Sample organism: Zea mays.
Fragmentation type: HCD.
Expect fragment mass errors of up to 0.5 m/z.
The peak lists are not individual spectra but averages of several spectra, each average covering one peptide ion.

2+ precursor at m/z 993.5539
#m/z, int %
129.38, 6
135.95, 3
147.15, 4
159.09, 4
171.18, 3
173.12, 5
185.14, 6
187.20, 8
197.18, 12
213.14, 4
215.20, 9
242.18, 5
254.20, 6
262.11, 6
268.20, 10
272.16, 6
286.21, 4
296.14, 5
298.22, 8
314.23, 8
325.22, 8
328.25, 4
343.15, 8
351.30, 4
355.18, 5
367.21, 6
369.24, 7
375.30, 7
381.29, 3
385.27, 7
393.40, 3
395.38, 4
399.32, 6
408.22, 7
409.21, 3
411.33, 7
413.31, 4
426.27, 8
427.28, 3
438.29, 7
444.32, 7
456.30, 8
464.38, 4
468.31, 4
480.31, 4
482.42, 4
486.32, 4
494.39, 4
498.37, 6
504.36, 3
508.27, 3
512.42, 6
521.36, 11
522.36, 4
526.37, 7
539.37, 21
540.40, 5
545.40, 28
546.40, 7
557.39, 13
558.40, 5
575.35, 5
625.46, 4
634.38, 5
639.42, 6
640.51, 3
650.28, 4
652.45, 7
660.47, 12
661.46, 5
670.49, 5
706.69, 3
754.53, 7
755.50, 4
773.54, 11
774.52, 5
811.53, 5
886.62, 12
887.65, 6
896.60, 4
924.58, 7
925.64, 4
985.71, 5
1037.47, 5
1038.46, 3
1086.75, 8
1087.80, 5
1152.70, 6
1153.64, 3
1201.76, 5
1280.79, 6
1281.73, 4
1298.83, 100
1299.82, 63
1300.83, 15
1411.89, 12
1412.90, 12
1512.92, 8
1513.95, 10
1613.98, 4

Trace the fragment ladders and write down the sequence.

The precursor's neutral mass is 1985.093 Da, given m/z 993.5539 and charge 2+.

y series, C-terminal end first, starting from the mass of water plus a proton (19.018):
y1 147.15: +128.13 = K/Q
y3 375.30: +228.15 = a gap that could be D + L/I, or E + V, or M + P, or N + N
y5 545.40: +170.10 = a gap that could be A + V, or G + L/I
y6 660.47: +115.07 = D
y7 773.54: +113.07 = L/I
y8 886.62: +113.08 = L/I
y9 985.71: +99.09 = V
y10 1086.75: +101.04 = T
y11 1201.76: +115.01 = D
y12 1298.83: +97.07 = P
y13 1411.89: +113.06 = L/I
y14 1512.92: +101.03 = T
y15 1613.98: +101.06 = T
Gap between the last y ion and the whole peptide (MH+): 372.12 = a mass that would fit W + W

Take a proton (1.007) as the start and read the b series from the N-terminus:
b2 215.20: +214.19 = a gap that could be D + V, or L/I + T
b3 286.21: +71.01 = A
b? 575.35: +289.14 = a gap that could be C + W

Given the precursor mass, the b ion at 286.21 and the y ion at 1613.98 break bonds that are 86.92 apart: S

These singly charged ions give only part of the sequence: [214.19]ASTTLPDTVLLD[170.10][228.15](K/Q). Each L may be isoleucine.

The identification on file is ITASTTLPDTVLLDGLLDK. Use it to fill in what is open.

IT accounts for the 214.19 gap (calc. 214.132).
GL accounts for the 170.10 gap (calc. 170.106).
LD accounts for the 228.15 gap (calc. 228.111).
Its calculated mass is 1985.093 Da, and the precursor gives 1985.093.

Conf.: 99%
Peak labels: 1298.83 y12+, 1299.82 y12+ 13C, 545.40 y5+, 557.39 b6-H2O+, 197.18 b2-H2O+, 660.47 y6+, 886.62 y8+, 1411.89 y13+, 1412.90 y13+ 13C, 773.54 y7+, 268.20 b3-H2O+, 1513.95 y14+ 13C, 215.20 b2+, 1512.92 y14+, 187.20 a2+, 1086.75 y10+, 456.30 b5-H2O+, 375.30 y3+, 546.40 y5+ 13C, 1280.79 y12-H2O+, 887.65 y8+ 13C, 670.49 b7-H2O+, 1087.80 y10+ 13C, 575.35 b6+, 1201.76 y11+, 774.52 y7+ 13C, 985.71 y9+, 661.46 y6+ 13C, 1613.98 y15+, 286.21 b3+, 147.15 y1+